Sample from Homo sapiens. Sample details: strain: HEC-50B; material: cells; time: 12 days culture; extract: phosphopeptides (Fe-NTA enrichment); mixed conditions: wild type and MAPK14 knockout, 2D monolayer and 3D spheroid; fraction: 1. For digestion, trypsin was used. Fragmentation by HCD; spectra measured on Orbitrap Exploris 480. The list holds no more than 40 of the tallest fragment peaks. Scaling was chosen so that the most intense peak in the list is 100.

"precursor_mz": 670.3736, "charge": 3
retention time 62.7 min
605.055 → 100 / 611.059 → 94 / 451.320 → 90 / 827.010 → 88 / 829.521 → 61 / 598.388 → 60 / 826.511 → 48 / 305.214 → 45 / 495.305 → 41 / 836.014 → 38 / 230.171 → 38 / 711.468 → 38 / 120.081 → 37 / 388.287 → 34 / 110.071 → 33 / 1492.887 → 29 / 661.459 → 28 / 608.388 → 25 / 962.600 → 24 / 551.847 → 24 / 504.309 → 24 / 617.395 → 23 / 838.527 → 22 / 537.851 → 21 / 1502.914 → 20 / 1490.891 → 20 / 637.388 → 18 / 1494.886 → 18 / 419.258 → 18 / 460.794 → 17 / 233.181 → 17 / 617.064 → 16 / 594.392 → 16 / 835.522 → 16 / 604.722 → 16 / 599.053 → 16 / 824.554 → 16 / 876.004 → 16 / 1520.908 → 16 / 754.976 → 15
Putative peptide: [TMTpro]-NK[TMTpro]S[Phospho]S[Phospho]LLFK[TMTpro]
Assignment confidence: 0.99
Modifications: a TMTpro tag on the N-terminus, a TMTpro tag on K2, phosphorylation on S3, phosphorylation on S4 and a TMTpro tag on K8
Calculated mass: 2008.0981 Da
Precursor error: +0.4 ppm
Protein match: Folliculin-interacting protein 1 (FNIP1, Q8TF40)
Organism: Homo sapiens
Precursor neutral mass: 2008.099 Da
Order not shown by the fragments: K2-S4
Ion assignments:
120.081  imm(F)
305.214  tag ion
419.258  b1
451.320  y1
460.794  b3-H3PO4++
598.388  y2
711.468  y3
824.554  y4
1492.887  y7-H3PO4